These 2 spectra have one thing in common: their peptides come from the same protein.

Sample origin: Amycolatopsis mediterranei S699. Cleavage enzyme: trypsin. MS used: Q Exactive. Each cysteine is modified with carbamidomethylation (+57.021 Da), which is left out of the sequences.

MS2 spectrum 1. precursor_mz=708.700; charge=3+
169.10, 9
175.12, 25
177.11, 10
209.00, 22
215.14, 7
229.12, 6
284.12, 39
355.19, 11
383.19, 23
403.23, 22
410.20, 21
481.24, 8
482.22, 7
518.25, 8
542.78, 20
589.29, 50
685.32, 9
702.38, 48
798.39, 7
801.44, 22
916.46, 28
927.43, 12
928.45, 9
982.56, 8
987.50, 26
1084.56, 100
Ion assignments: y1 at 175.12, y3 at 403.23, y4 at 518.25, y5 at 589.29, y6 at 702.38, y7 at 801.44, y8 at 916.46, y9 at 987.50, y10 at 1084.56, y10^2+ at 542.78, b7 at 685.32, b8 at 798.39, b9 at 927.43, b4-H2O at 410.20, b5-H2O at 481.24, b5-NH3 at 482.22, int. PA at 169.10, int. PAD at 284.12
Call: ENLAAADLELPADVLADLDR (confidence 99%)

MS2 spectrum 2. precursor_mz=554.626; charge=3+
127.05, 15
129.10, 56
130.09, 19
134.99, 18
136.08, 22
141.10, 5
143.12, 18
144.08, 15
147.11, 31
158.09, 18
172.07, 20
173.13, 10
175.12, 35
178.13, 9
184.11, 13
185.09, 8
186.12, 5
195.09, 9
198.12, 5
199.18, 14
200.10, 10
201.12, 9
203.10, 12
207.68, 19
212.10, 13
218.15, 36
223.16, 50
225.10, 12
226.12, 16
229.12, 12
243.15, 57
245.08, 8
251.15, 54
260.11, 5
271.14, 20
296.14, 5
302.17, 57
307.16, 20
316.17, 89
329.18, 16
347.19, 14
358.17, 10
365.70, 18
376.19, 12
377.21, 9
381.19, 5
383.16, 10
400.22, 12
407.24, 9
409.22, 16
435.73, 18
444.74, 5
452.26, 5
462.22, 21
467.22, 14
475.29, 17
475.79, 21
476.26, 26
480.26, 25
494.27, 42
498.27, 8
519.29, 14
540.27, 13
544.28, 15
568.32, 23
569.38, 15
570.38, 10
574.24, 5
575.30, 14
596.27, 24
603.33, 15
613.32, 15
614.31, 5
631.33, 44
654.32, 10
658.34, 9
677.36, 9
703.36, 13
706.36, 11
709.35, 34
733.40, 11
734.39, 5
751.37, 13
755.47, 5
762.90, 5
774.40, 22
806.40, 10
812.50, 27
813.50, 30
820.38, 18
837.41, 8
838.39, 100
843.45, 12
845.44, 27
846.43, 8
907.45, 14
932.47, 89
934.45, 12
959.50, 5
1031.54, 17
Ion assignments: y1 at 147.11, y2 at 218.15, y3 at 347.19, y4 at 462.22, y5 at 575.30, y6 at 703.36, y7 at 774.40, y8 at 845.44, y9 at 932.47, y10 at 1031.54, y14^2+ at 706.36, y15^2+ at 762.90, b2 at 251.15, b4 at 407.24, b5 at 494.27, b6 at 631.33, b6^2+ at 316.17, b7^2+ at 365.70, b8^2+ at 409.22, b9^2+ at 444.74, b10 at 959.50, b10^2+ at 480.26, b11^2+ at 544.28, b13^2+ at 658.34, y1-H2O at 129.10, y1-NH3 at 130.09, y2-NH3 at 201.12, y3-H2O at 329.18, b5-H2O at 476.26, b6-H2O at 613.32, b6-H2O^2+ at 307.16, b8-H2O^2+ at 400.22, b9-H2O^2+ at 435.73, a2 at 223.16, a6 at 603.33, int. AQ at 200.10, int. SH at 225.10, int. LD at 229.12, int. DE at 245.08, int. AAQ at 271.14, int. SAAQ at 358.17, int. GVSH at 381.19
Call: HLGVSHVSAAQLDEAK (confidence 99%)

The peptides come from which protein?
Oxidoreductase (RAM_41750, A0A9R0P5V8).

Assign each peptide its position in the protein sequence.
HLGVSHVSAAQLDEAK (161-176), ENLAAADLELPADVLADLDR (266-285).

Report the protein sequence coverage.
36 of 289 residues covered (12%).